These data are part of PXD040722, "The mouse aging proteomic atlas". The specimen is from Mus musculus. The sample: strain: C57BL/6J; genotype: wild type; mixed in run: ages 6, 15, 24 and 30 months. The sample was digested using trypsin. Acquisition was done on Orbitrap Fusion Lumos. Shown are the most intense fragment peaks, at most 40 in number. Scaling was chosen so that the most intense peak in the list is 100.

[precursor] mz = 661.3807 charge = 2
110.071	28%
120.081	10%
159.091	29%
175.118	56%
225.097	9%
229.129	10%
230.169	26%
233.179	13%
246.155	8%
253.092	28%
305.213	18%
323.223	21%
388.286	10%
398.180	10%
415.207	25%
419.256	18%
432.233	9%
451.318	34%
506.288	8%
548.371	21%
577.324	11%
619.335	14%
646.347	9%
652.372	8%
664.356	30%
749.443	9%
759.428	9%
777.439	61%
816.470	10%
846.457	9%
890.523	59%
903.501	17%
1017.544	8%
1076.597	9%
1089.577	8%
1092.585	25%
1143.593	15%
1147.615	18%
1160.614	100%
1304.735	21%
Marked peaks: immonium W (159.09); y1 (175.12); y2-17 (229.13); y2 (246.16); intact tag (305.21); y3-17 (415.21); b1 (419.26); y3 (432.23); b2 (506.29); b3 (577.32); b4-18 (646.35); p-18^2+ (652.37); b4 (664.36); a5 (749.44); b5-18 (759.43); b5 (777.44); y7 (816.47); b6 (890.52); y8 (903.50); b7 (1076.60)
What it could be:
- [+304.2071]-NSASLIWAR | 0.99
Modified residues: a TMTpro tag on the N-terminus | Molecular formula: C53[13C]7H97N15[15N]2O16 | Calculated mass: 1320.7475 Da | Error: -0.5 ppm | Intensity explained: 49% | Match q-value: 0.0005 | Taxon: Mus musculus | Order not shown by the fragments: none